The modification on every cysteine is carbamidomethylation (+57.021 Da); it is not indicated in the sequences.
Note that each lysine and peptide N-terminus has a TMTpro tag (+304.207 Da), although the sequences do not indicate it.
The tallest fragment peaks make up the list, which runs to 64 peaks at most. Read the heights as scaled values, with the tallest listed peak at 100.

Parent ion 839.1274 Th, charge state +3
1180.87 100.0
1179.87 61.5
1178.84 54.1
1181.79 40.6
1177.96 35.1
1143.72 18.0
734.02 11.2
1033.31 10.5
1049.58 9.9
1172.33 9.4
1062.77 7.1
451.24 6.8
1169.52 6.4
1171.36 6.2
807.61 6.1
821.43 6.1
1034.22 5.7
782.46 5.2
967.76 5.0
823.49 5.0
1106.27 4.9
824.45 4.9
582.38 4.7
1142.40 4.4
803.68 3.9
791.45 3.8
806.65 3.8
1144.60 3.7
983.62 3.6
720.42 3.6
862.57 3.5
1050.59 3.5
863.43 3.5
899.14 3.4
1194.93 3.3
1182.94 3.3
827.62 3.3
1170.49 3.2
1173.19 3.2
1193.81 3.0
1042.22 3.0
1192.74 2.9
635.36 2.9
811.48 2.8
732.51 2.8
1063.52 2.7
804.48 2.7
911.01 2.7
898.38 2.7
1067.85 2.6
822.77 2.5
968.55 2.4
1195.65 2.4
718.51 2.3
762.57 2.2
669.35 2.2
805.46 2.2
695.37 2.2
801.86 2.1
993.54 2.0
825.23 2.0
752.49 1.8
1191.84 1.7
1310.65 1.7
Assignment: SGTGIAAMSVMRPEQIMK (99%)
Modifications: only the fixed ones
Molecular formula: C95[13C]14H189N25[15N]4O31S3
Theoretical neutral mass: 2514.3618 Da
Precursor mass error: -0.5 ppm
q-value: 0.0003
Protein: V-type proton ATPase 16 kDa proteolipid subunit c (ATP6V0C, P27449)
Location: 37-54
Taxon: Homo sapiens
Fragment ions: b12++ 734.02, b17++ 1033.31, y6+ 1049.58, y1+ 451.24, b13++ 782.46, y4+ 823.49, y2+ 582.38, b6+ 791.45, y15++ 983.62, b5+ 720.42, b7+ 862.57, y6+ isotope 1050.59, y11++ 827.62, b15++ 911.01, y9++ 718.51, y3+ 695.37, b8+ 993.54, b11+ 1310.65

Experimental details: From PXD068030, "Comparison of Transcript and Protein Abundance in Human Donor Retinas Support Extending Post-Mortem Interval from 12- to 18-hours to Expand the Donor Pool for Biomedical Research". The sample comes from Homo sapiens. Experimental condition: material: retina (macular punch inferior to fovea); mixed in multiplex: post-mortem interval 12 h and 18 h, 7 donors; fraction: high pH fraction 32% acetonitrile. The proteins underwent trypsin digestion. These are CID spectra acquired on Orbitrap Eclipse. Expect fragment mass errors of up to 0.5 m/z.